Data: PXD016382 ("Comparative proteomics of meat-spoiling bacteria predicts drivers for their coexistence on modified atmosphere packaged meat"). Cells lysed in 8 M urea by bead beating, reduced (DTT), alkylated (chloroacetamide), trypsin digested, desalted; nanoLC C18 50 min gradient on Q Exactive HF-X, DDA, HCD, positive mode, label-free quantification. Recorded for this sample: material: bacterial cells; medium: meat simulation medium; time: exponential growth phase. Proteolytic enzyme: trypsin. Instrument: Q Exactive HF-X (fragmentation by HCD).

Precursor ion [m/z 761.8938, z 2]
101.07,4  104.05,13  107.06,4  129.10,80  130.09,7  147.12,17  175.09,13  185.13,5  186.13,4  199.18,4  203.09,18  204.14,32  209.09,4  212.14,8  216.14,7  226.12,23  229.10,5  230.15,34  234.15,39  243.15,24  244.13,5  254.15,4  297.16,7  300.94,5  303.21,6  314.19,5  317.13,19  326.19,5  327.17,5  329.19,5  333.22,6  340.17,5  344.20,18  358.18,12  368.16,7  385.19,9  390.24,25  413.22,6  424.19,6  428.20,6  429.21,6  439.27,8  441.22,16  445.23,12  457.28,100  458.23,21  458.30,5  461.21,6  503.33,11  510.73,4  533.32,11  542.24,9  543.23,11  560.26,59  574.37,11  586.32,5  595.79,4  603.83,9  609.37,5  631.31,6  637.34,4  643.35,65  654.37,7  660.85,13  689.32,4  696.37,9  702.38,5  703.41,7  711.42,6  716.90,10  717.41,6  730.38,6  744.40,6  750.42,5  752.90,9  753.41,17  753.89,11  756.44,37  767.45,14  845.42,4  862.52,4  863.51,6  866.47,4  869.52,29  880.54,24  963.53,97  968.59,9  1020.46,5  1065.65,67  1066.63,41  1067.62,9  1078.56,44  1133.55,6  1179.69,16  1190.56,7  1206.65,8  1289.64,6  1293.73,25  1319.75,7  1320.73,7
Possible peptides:
1. MANKDPYEALGVSK - 99%
Chemical formula: C66H107N17O22S
Calculated monoisotopic mass: 1521.7497 Da
Precursor error: +15.3 ppm
Explained intensity: 42%
Bond coverage: 12 of 13
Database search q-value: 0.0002
Species: Brochothrix thermosphacta
Stretches of unproven order: E8-A9
Marked peaks:
| m/z | ion |
|---|---|
| 104.05 | imm. M |
| 129.10 | y(1)-18 |
| 130.09 | y(1)-17 |
| 147.12 | y(1) |
| 175.09 | a(2) |
| 203.09 | b(2) |
| 216.14 | y(2)-18 |
| 226.12 | GVS-18 internal |
| 234.15 | y(2) |
| 244.13 | GVS internal |
| 314.19 | ANK internal |
| 317.13 | b(3) |
| 333.22 | y(3) |
| 358.18 | NKD internal |
| 390.24 | y(4) |
| 428.20 | b(4)-17 |
| 429.21 | ANKD internal |
| 445.23 | b(4) |
| 461.21 | PYEA internal |
| 503.33 | y(5) |
| 510.73 | b(9)^2 |
| 542.24 | b(5)-18 |
| 543.23 | b(5)-17 |
| 560.26 | b(5) |
| 595.79 | b(11)^2 |
| 603.83 | y(11)^2 |
| 660.85 | y(12)^2 |
| 696.37 | y(13)^2 |
| 703.41 | y(7) |
| 866.47 | y(8) |
| 963.53 | y(9) |
| 1020.46 | b(9) |
| 1078.56 | y(10) |
| 1133.55 | b(10) |
| 1206.65 | y(11) |
| 1289.64 | b(12) |
Looks chimeric with: TKNNPVLIGEPGVGK, 2+, precursor 761.94. Ions: y(2) 204.14, b(2) 230.15, y(3) 303.21, b(3) 344.20, y(5) 457.28, y(6) 586.32, y(7) 643.35, b(6) 654.37, y(8) 756.44, b(7) 767.45, y(9) 869.52, b(8) 880.54, y(10) 968.59, y(11) 1065.65, y(12) 1179.69, y(13) 1293.73, b(13) 1319.75